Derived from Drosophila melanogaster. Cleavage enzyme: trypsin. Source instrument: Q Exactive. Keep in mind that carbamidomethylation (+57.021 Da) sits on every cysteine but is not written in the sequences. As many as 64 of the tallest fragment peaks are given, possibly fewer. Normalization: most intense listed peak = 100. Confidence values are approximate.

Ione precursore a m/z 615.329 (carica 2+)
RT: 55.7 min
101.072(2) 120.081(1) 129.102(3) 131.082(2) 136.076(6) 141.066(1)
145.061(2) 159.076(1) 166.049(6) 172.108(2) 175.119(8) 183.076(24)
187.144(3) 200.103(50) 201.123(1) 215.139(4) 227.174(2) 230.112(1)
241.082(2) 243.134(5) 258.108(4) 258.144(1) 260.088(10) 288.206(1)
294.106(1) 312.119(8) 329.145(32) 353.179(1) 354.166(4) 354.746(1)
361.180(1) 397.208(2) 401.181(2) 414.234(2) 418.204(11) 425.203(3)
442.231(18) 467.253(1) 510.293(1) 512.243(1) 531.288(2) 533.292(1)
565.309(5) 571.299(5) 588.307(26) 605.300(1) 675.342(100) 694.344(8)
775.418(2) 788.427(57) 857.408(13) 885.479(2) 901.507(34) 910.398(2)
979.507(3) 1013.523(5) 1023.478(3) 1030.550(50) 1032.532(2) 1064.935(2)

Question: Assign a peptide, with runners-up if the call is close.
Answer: AQELISGLGGER
Reliability: high

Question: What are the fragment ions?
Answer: imm. Q 101.072 | SG internal 145.061 | a2+ 172.108 | y1+ 175.119 | b2-NH3+ 183.076 | b2+ 200.103 | IS internal 201.123 | EL-CO internal 215.139 | LI internal 227.174 | QE-CO internal 230.112 | EL internal 243.134 | QE internal 258.108 | ISG internal 258.144 | b3-NH3+ 312.119 | b3+ 329.145 | y3+ 361.180 | y4-NH3+ 401.181 | a4+ 414.234 | y4+ 418.204 | b4-NH3+ 425.203 | b4+ 442.231 | y5+ 531.288 | y11-NH3++ 571.299 | y6+ 588.307 | y7+ 675.342 | y8+ 788.427 | y9+ 901.507 | y10-NH3+ 1013.523 | y10+ 1030.550

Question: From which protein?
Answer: Dynein axonemal heavy chain 7 (Dhc36C, A0A6H2EJG3), residues 2863 to 2874.

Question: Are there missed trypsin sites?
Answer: No, none.